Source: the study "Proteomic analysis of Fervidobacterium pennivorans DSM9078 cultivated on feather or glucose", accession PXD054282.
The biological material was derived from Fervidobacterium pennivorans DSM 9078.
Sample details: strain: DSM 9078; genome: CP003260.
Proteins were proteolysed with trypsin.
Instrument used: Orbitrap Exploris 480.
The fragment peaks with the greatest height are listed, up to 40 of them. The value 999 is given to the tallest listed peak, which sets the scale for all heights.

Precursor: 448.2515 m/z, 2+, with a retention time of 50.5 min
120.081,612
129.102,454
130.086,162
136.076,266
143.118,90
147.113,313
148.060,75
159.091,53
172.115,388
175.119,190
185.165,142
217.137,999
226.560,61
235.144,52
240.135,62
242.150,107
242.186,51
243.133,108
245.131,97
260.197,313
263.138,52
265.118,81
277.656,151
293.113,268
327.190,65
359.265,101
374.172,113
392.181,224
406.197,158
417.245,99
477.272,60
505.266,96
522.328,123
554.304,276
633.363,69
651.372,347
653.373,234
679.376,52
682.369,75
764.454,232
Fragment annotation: 147.113 [y1], 260.197 [y2], 359.265 [y3], 522.328 [y4], 651.372 [y5], 764.454 [y6], 245.131 [b2], 374.172 [b3], 129.102 [y1-H2O], 130.086 [y1-NH3], 242.186 [y2-H2O], 633.363 [y5-H2O], 217.137 [a2], 235.144 [internal-YV-CO], 243.133 [internal-IE], 263.138 [internal-YV], 265.118 [internal-EY-CO], 293.113 [internal-EY], 392.181 [internal-EYV], 406.197 [internal-IEY], 505.266 [internal-IEYV], 136.076 [immonium Y]
Peptide call: MIEYVIK, very high, 99%
Elemental formula: C42H70N8O11S | From protein: 23S rRNA (Uracil-5-)-methyltransferase RumA (Ferpe_0753, H9UBH8) | Protein positions: 301-307 | Organism: Fervidobacterium pennivorans